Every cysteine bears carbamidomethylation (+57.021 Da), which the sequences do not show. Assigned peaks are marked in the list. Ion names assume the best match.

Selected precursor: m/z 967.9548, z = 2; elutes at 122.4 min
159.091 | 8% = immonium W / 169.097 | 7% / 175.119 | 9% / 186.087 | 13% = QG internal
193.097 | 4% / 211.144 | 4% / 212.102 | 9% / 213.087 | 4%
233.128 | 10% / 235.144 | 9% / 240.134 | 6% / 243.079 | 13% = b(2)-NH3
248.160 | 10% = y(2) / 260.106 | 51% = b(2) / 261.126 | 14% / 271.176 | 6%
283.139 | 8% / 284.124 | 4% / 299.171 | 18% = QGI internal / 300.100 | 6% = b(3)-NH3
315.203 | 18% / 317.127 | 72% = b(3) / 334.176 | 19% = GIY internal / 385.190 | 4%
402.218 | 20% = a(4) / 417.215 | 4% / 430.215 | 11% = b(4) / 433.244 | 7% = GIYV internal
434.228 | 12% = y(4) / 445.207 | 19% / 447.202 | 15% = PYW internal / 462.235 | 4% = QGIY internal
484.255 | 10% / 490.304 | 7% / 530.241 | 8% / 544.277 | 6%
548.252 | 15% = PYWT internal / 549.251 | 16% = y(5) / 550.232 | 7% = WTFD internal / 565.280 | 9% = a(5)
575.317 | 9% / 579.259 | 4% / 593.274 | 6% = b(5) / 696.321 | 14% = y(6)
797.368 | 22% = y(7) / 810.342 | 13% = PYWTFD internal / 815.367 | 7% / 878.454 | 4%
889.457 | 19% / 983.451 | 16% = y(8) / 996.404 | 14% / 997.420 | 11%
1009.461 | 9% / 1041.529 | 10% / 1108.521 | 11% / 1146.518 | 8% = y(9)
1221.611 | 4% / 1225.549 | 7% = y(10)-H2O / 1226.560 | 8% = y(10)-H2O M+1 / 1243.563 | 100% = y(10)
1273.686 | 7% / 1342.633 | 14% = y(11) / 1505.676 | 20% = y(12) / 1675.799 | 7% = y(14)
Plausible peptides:
1. MQGIYVPYWTFDADTK	almost certain
Elemental formula: C91H127N19O26S | Precursor mass error: +1.6 ppm | Share of listed intensity explained: 67% | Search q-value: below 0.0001 | From protein: RRN7-type domain-containing protein (SPO2990, Q5LP60) | Order not shown by the fragments: M1-Q2, A13-D14, T15-K16
Likely co-fragmented peptide: ASQEHLVEDVIGDTAIYPDAETMDNLYTTTPYPAK (4+), giving y(3) 315.203, y(5) 575.317, b(9) 1009.461, y(9) 1041.529, b(10) 1108.521, b(11) 1221.611

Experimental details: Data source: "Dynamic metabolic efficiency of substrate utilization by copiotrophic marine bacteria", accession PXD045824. Organisms in this study: Alteromonas macleodii and Ruegeria pomeroyi DSS-3. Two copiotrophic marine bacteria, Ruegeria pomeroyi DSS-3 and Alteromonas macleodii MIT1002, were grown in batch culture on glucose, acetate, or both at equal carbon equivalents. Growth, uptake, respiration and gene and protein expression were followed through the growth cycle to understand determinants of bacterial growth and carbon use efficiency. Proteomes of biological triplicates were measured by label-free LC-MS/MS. Sample conditions: strain: DSS-3; material: cells; medium: acetate. The sample was digested using trypsin. These spectra were measured on Orbitrap Fusion.